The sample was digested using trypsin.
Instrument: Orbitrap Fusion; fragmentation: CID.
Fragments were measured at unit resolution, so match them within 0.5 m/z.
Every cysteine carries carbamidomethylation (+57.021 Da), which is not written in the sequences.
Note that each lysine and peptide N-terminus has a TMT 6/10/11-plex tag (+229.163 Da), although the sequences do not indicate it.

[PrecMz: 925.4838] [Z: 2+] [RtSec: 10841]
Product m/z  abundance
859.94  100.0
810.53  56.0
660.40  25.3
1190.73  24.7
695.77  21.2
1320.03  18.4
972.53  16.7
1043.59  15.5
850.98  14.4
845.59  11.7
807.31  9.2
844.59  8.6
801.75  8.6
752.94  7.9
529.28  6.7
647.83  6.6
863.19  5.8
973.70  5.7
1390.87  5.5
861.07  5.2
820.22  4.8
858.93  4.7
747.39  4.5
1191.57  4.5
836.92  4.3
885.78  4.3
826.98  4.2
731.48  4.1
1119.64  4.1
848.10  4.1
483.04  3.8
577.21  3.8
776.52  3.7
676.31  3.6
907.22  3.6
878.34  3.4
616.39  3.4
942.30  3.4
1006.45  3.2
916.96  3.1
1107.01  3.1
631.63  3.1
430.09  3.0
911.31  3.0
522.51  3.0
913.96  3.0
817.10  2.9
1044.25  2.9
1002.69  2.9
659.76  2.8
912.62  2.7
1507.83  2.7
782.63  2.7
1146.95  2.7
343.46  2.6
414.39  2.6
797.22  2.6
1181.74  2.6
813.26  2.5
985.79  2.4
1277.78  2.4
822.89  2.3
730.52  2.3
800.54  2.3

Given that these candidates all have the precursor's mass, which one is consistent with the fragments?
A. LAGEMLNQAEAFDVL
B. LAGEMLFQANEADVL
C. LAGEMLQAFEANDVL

LAGEMLQAFEANDVL, option C. Ion types: b and y; matched: 7 for A, 10 for B and 15 for C.

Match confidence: 99%
Interpreted peaks:
b1 343.46
b2 414.39
y6 660.40
b5 731.48
y7 807.31
b6 844.59
b7 972.53
b7 M+1 973.70
y9 1006.45
b8 1043.59
y10 1119.64
b9 1190.73
b9 M+1 1191.57
b10 1320.03
b11 1390.87
y14 1507.83